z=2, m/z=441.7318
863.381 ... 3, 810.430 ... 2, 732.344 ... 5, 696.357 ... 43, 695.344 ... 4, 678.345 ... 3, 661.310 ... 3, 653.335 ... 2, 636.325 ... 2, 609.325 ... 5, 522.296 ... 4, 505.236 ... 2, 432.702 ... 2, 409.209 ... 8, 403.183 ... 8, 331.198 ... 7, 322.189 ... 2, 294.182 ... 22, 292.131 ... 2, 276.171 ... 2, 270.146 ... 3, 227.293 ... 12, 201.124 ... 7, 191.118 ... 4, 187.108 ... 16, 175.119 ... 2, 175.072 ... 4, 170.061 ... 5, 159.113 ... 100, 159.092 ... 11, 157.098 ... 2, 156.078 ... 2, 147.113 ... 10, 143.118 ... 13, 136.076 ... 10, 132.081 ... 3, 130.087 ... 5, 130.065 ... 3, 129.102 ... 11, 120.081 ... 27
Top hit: SVSSLDFK (99%)
Mods: none
Formula: C39H63N9O14
Calculated mass: 881.4494 Da
Precursor mass error: -0.5 ppm
Explained intensity: 72%
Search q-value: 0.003
Observed mass: 881.449 Da
Order not fixed by the main ion series: S1-V2
Peak identities:
120.081 immonium F
129.102 y1-H2O
130.087 y1-NH3
147.113 y1
159.113 a2
175.072 internal SS
187.108 b2
201.124 internal SL
276.171 y2-H2O
294.182 y2
403.183 internal SSLD
409.209 y3
522.296 y4
609.325 y5
678.345 y6-H2O
696.357 y6

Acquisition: Derived from Arabidopsis thaliana. Recorded for this sample: strain: Col-0; material: seedlings, 7-day-old; extract: streptavidin pull-down of biotinylated proteins, on-bead trypsin digest. Peptides were produced with trypsin as the protease. Tandem mass spectra were obtained on Orbitrap Exploris 480 by means of HCD fragmentation.